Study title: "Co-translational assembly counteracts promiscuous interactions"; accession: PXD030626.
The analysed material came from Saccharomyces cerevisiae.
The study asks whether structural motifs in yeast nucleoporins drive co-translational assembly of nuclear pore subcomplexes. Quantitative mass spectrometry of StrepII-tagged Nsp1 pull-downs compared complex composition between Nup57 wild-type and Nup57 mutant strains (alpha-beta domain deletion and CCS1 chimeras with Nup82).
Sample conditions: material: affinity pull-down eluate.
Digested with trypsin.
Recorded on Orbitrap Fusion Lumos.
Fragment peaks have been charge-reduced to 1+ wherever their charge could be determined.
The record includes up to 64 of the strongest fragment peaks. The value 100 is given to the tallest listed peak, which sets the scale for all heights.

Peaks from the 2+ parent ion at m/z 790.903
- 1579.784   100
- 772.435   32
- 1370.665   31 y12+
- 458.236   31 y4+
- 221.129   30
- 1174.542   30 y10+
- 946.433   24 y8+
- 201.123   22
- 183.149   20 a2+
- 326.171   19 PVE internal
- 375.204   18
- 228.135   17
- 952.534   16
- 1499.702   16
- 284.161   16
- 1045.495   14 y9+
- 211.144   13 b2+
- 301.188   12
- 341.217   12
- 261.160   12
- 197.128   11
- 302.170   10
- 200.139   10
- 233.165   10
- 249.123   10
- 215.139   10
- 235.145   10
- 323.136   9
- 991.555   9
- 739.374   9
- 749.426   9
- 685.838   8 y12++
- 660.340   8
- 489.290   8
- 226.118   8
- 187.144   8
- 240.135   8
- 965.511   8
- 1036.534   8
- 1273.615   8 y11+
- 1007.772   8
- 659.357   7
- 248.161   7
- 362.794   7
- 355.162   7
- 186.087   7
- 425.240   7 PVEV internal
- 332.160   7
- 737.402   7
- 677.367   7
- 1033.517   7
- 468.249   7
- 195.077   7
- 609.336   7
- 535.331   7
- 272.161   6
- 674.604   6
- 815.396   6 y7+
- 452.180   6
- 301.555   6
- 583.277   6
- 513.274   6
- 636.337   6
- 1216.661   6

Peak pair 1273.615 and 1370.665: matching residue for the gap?
Delta = 97.050; match: proline (P) (residue mass 97.053).

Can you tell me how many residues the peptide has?
The peptide is 14 residues long.

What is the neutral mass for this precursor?
First m/z − 1.00728, then × 2: 1579.791 Da.

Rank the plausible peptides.
PLPVEVMELDPADR
Estimated confidence: very strong, 99%
Competing matches: none in contention